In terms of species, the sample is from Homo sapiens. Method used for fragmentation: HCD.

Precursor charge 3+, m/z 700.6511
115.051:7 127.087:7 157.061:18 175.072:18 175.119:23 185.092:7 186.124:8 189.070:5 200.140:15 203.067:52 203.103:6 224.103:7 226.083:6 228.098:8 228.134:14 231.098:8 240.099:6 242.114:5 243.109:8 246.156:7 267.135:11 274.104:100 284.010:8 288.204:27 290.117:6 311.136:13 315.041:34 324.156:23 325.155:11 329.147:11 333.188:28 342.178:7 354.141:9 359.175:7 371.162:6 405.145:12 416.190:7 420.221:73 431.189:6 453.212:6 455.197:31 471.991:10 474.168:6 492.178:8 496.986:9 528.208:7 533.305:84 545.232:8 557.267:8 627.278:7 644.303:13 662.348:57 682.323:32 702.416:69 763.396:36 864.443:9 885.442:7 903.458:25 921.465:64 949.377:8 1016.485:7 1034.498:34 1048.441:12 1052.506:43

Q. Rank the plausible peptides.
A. SDAMSSQQNVMGTTEISSAR
Estimated confidence: 99%

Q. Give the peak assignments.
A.
* 175.072 = a2
* 175.119 = y1
* 185.092 = internal TT-H2O
* 189.070 = internal MG
* 203.067 = b2
* 203.103 = internal TT
* 231.098 = internal TE
* 243.109 = internal QN
* 246.156 = y2
* 274.104 = b3
* 290.117 = internal AMS
* 333.188 = y3
* 342.178 = internal QNV
* 405.145 = b4
* 420.221 = y4
* 431.189 = internal SSQQ
* 474.168 = b5-H2O
* 492.178 = b5
* 533.305 = y5
* 662.348 = y6
* 763.396 = y7
* 864.443 = y8
* 903.458 = y9-H2O
* 921.465 = y9
* 949.377 = b9
* 1034.498 = y10-H2O
* 1048.441 = b10
* 1052.506 = y10